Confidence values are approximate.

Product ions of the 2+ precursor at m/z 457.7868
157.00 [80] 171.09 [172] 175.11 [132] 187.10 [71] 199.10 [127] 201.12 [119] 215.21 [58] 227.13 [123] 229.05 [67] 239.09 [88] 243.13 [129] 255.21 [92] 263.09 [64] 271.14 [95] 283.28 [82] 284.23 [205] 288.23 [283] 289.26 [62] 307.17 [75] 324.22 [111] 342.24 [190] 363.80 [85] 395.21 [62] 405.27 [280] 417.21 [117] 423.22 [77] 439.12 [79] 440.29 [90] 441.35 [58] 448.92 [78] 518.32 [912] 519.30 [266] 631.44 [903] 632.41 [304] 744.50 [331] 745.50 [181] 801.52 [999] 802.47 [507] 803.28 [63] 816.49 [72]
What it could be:
1. LGLLTELR	0.99
Modified residues: none
Chemical formula: C41H75N11O12
Theoretical neutral mass: 913.5597 Da
Precursor error: -0.7 ppm
Intensity explained: 72%
Bond coverage: 7 of 7
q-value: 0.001
Precursor neutral mass: 913.559 Da
Residues the ladder does not order: none
Assigned peaks: b2 = 171.09; y1 = 175.11; y2-NH3 = 271.14; b3 = 284.23; y2 = 288.23; y5-H2O^2 = 307.17; y6-H2O^2 = 363.80; y3 = 417.21; precursor-H2O^2 = 448.92; y4 = 518.32; y4 13C = 519.30; y5 = 631.44; y5 13C = 632.41; y6 = 744.50; y6 13C = 745.50; y7 = 801.52; y7 13C = 802.47

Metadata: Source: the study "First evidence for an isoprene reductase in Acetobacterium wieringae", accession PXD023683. Conditions of this sample: organism: enrichment culture (Acetobacterium wieringae and Comamonas sp.); material: cells; medium: H2/bicarbonate minimal medium; treatment: no isoprene; time: 10 days. Digestion of the proteins employed trypsin. Spectra from Orbitrap Fusion Lumos, fragmentation method HCD. Expect fragment mass errors of up to 0.5 m/z.